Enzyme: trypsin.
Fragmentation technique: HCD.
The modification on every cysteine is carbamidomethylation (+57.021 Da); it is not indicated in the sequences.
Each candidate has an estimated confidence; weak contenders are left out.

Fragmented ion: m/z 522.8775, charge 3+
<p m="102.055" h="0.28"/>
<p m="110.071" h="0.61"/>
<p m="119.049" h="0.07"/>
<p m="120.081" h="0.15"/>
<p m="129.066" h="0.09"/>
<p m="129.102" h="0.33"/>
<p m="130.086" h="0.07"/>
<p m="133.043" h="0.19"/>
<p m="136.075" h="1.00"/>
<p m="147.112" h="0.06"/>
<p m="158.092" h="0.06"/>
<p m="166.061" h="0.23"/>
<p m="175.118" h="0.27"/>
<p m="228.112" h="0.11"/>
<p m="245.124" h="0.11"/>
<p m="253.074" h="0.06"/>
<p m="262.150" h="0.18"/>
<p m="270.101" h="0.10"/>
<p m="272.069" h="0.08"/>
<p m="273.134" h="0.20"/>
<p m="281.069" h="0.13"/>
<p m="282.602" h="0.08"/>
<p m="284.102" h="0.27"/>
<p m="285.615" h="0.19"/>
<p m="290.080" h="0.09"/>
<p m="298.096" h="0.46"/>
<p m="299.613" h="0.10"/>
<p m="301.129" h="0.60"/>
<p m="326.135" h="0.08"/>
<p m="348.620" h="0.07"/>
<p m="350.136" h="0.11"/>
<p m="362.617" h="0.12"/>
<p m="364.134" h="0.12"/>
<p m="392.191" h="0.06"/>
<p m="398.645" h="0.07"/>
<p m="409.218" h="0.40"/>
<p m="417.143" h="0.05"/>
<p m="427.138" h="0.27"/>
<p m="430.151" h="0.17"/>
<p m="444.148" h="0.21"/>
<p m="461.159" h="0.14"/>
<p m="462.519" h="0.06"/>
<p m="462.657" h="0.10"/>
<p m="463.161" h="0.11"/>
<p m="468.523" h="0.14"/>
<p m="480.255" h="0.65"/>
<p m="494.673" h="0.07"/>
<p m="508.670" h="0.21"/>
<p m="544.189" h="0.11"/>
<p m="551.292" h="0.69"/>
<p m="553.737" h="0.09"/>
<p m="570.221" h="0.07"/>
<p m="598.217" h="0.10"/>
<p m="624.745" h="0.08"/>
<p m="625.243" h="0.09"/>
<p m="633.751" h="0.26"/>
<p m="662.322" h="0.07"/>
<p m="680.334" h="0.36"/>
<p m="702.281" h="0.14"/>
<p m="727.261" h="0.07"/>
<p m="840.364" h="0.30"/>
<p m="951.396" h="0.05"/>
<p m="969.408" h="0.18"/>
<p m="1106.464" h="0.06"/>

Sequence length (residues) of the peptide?
The peptide is 12 residues long.

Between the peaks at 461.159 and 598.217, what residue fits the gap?
The residue mass of histidine (H) is 137.059, which matches the gap of 137.058.

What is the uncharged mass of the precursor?
It is 1565.611 Da, since (m/z − 1.00728) × 3 gives that value.

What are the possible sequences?
YHCHECEAAFSR
Match confidence: very high

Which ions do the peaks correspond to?
102.06 [imm(E)], 110.07 [imm(H)], 120.08 [imm(F)], 133.04 [imm(C(cam))], 136.08 [imm(Y)], 158.09 [y1-NH3], 175.12 [y1], 245.12 [y2-NH3], 262.15 [y2], 270.10 [internal HC-CO], 272.07 [internal EC-H2O], 273.13 [a2], 290.08 [internal EC], 298.10 [internal HC], 299.61 [b4^2], 301.13 [b2], 364.13 [b5^2], 392.19 [y3-NH3], 409.22 [y3], 427.14 [internal CHE], 444.15 [b6^2], 461.16 [b3], 468.52 [y11^3], 480.26 [y4], 508.67 [b7^2], 544.19 [b8^2], 551.29 [y5], 553.74 [y9^2], 570.22 [a4], 598.22 [b4], 624.75 [y10-H2O^2], 625.24 [y10-NH3^2], 633.75 [y10^2], 662.32 [y6-H2O], 680.33 [y6], 702.28 [y11^2], 727.26 [b5], 840.36 [y7], 951.40 [y8-H2O], 969.41 [y8], 1106.46 [y9]